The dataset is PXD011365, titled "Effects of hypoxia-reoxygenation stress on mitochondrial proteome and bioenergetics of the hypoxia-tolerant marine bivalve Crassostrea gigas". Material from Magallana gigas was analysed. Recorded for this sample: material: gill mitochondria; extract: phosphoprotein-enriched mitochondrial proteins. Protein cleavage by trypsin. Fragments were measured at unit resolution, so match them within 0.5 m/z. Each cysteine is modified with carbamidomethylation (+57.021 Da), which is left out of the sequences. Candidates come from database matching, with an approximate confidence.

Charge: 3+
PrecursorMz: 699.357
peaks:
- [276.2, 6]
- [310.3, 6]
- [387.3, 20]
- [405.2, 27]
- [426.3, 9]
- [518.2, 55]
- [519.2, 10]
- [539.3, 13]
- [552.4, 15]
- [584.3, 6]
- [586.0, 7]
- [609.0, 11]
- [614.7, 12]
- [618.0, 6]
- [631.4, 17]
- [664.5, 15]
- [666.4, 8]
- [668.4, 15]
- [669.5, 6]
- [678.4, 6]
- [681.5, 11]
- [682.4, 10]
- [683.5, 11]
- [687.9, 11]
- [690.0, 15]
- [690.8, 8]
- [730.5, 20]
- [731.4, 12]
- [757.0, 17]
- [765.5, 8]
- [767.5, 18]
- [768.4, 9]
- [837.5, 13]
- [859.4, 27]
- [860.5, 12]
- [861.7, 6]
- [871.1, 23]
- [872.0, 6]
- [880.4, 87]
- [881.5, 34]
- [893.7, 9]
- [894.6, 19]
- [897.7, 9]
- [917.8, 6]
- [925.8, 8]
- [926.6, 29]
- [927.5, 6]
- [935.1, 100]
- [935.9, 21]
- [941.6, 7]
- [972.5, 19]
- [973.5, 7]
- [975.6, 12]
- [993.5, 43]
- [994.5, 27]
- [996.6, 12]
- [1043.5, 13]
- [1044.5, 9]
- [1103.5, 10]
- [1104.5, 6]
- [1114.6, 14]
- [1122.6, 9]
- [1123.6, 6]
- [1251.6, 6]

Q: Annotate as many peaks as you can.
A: 935.1 -> y15^2+, 880.4 -> y7, 993.5 -> y8, 881.5 -> y7 isotope, 405.2 -> y3-H2O, 994.5 -> y8 isotope, 859.4 -> b7, 871.1 -> y14^2+, 757.0 -> y12^2+, 552.4 -> b9^2+, 837.5 -> b14^2+, 975.6 -> b16^2+, 860.5 -> b7 isotope, 609.0 -> b10^2+, 683.5 -> y11^2+, 1103.5 -> b9, 1122.6 -> y9, 666.4 -> b11^2+, 765.5 -> y6, 1123.6 -> y9 isotope, 584.3 -> b5, 1104.5 -> b9 isotope, 310.3 -> y2

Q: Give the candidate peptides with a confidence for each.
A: NIQDLFKDEIDENVLYK
Confidence: 99%